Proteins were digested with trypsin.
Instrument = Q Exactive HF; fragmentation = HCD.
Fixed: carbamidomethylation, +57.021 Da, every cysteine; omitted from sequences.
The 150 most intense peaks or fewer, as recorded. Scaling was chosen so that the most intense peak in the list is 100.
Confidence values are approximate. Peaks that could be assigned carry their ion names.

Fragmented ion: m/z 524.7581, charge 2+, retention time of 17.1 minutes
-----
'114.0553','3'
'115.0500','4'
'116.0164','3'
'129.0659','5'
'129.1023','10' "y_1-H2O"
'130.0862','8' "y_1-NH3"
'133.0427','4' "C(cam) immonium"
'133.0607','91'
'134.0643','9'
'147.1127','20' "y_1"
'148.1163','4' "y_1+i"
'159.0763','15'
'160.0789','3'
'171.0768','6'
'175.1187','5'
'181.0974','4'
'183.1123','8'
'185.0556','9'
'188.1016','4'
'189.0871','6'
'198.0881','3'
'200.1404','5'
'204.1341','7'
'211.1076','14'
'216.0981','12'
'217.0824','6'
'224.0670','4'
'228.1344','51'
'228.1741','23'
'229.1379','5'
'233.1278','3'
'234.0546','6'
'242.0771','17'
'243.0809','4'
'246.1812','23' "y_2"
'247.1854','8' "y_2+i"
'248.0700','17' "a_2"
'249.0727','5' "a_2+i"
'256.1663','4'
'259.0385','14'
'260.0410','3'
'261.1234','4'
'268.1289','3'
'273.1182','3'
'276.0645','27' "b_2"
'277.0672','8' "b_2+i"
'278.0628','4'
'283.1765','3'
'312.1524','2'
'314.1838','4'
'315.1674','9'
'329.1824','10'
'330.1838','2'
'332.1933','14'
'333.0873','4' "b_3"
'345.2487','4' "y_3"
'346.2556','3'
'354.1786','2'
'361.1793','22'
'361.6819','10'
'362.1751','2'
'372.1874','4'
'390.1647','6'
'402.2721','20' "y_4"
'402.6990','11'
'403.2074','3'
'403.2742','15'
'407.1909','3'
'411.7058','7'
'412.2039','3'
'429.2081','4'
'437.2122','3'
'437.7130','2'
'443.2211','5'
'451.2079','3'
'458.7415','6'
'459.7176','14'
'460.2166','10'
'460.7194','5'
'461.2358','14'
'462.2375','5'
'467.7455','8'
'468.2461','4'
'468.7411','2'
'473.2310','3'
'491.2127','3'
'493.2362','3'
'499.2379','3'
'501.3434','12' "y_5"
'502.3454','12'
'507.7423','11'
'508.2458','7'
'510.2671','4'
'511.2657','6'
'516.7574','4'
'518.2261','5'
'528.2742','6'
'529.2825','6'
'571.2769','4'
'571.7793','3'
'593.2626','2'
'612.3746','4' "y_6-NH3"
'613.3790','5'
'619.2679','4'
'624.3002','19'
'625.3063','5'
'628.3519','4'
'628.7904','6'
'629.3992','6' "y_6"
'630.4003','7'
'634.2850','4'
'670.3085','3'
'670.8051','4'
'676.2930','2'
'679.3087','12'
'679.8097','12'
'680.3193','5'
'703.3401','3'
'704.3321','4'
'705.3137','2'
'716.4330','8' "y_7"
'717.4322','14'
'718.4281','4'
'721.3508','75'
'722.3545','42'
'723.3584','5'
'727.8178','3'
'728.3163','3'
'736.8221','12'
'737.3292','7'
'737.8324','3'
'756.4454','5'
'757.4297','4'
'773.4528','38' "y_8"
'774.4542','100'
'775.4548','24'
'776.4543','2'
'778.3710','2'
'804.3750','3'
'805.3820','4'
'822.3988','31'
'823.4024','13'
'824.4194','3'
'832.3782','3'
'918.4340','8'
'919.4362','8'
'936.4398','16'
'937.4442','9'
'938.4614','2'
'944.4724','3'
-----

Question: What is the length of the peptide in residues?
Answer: The peptide has 10 residues.

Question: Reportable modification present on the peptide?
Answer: No.

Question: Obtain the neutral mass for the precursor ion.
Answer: 1047.502 Da. Working: subtract the proton mass 1.00728 from the m/z, then multiply by 2.

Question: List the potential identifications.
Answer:
1. DCGSQVGVVK: 0.99

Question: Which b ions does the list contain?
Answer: b2 and b3.

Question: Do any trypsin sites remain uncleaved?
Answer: No missed cleavages.